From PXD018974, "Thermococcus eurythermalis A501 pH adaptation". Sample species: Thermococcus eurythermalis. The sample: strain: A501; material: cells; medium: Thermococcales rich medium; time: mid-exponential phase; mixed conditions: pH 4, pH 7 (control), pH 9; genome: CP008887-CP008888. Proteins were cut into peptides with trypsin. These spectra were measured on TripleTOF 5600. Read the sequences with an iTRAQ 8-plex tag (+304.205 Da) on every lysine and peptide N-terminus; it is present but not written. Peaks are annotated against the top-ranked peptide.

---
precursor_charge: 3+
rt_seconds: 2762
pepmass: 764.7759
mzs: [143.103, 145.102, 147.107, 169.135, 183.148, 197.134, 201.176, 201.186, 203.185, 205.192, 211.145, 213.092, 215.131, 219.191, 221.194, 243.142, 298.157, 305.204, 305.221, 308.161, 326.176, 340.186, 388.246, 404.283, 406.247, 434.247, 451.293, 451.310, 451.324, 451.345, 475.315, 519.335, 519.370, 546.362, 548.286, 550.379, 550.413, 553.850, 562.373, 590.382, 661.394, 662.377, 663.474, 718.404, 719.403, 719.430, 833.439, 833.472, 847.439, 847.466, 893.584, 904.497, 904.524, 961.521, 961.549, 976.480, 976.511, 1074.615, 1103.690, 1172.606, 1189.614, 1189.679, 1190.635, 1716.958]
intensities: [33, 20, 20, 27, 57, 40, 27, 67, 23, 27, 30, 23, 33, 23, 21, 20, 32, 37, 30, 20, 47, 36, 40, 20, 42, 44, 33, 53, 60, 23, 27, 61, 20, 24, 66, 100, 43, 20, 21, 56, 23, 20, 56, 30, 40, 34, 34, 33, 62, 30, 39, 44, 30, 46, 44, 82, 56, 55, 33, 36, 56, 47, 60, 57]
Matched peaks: PIE internal at 340.186 | b1 at 406.247 | y1 at 451.324 | b2 at 519.335 | y2 at 550.379 | a3 at 562.373 | b3 at 590.382 | y3 at 663.474 | b4 at 719.430 | b5 at 833.472 | y5 at 893.584 | b6 at 904.497 | b7 at 961.521 | b8 at 1074.615 | y7 at 1103.690 | b9-NH3 at 1172.606 | b9 at 1189.614 | b9 M+1 at 1190.635
Peptide candidates:
  TLAENAGLDPIETLVK (confidence 99%)
Modified residues: only the fixed ones
Intensity explained: 35%
Cleavages seen: 13 of 15
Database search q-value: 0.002
Source protein: Thermosome subunit (TEU_00840, A0A097QRA9)
Residues: 450-465
Protein's organism: Thermococcus eurythermalis
Precursor neutral mass: 2291.306 Da
Apparently also in the isolation window: ENLGEEITFPVIADDRGELAEK, 4+, precursor 764.16. Ions: b4 at 718.404 | b5 at 847.439 | b6 at 976.480 | y13 at 1716.958